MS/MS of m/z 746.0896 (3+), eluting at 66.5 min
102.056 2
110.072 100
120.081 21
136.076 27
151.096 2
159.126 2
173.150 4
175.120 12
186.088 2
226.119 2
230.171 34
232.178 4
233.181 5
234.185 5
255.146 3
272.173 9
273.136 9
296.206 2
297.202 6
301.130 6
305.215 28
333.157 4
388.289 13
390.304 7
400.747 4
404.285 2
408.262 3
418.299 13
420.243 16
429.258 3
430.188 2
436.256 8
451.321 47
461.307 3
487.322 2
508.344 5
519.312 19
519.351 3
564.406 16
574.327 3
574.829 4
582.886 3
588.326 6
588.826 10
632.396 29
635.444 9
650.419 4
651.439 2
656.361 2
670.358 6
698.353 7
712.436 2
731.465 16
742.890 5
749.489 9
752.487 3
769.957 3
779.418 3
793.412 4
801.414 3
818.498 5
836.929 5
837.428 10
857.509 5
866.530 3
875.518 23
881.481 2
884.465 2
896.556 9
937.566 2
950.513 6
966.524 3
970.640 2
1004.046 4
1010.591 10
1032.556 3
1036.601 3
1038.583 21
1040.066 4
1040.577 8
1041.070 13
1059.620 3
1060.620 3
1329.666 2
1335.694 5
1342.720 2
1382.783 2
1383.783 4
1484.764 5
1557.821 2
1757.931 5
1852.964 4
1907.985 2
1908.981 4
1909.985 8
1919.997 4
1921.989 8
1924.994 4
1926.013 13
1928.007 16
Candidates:
  (tmtpro)-MFDRIFGQANTSLK(tmtpro) | 99%
Modified residues: a TMTpro tag on the N-terminus and a TMTpro tag on K14 | Molecular formula: C88[13C]14H164N22[15N]4O27S | Calculated mass: 2235.2331 Da | Error: +6.2 ppm | Intensity explained: 23% | Bond coverage: 8 of 13 | Protein's organism: Mus musculus | Stretches of unproven order: F2-D3, R4-Q8
Marked peaks: 451.321 [y1], 564.406 [y2], 651.439 [y3], 752.487 [y4], 866.530 [y5], 937.566 [y6], 769.957 [y11(2+)], 436.256 [b1], 698.353 [b3], 1484.764 [b10], 742.890 [b10(2+)], 793.412 [b11(2+)], 836.929 [b12(2+)], 837.428 [b4-NH3], 950.513 [b5-NH3], 884.465 [b13-H2O(2+)], 408.262 [a1], 670.358 [a3], 120.081 [imm(F)], 305.215 [tag ion]

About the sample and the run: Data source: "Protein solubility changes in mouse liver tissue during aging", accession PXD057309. Organism(s): Mus musculus. Proteolysis: trypsin. The spectra come from Orbitrap Exploris 480, and fragmentation was by HCD.